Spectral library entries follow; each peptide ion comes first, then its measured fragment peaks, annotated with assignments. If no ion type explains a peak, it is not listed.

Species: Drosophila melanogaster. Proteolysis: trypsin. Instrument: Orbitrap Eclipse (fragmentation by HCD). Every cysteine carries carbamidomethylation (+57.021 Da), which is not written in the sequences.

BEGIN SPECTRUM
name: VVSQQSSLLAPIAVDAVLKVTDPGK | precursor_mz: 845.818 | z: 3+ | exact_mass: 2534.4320
#mass	height	assignment
171.15	342	a2
199.14	273	b2
282.18	159	internal LAP
301.19	999	y3
344.16	154	internal SQQ
416.21	126	y4
517.26	104	y5
542.29	146	b5
567.31	100	internal PIAVDA
616.33	129	y6
744.42	130	y7
761.94	528	y15 2+
797.46	257	y16 2+
854.01	188	y17 2+
857.51	173	y8
997.58	100	y20 2+
998.08	147	y20 2+ M+1
1013.55	140	b10
1027.61	119	y10
1142.64	245	y11
1241.71	182	y12
1277.72	133	b13-NH3
1278.73	144	b13-NH3 M+1
1312.74	247	y13
1522.88	641	y15
1593.92	172	y16
1594.92	187	y16 M+1
END SPECTRUM
Confidence in the match: very strong, 99%

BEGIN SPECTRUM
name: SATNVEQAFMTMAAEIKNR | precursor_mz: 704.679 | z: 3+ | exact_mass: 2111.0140
#mass	height	assignment
159.08	325	b2
175.12	275	y1
186.12	191	internal NV-CO
214.12	203	internal NV
216.10	431	internal TN
242.11	141	b3-H2O
289.16	143	y2
311.14	293	internal EQA-H2O
329.15	206	internal EQA
356.16	210	b4-H2O
417.26	183	y3
428.21	149	internal VEQA
473.24	192	b5
517.28	154	y9 2+
530.34	314	y4
656.33	228	y11 2+
659.38	273	y5
691.85	346	y12 2+
730.42	604	y6
747.37	282	y13-NH3 2+
755.88	193	y13 2+
801.46	835	y7
811.39	292	y14-H2O 2+
820.40	926	y14 2+
869.93	227	y15 2+
932.50	664	y8
1033.55	999	y9
1164.59	689	y10
1311.65	556	y11
1382.69	354	y12
END SPECTRUM
Confidence in the match: very strong, 99%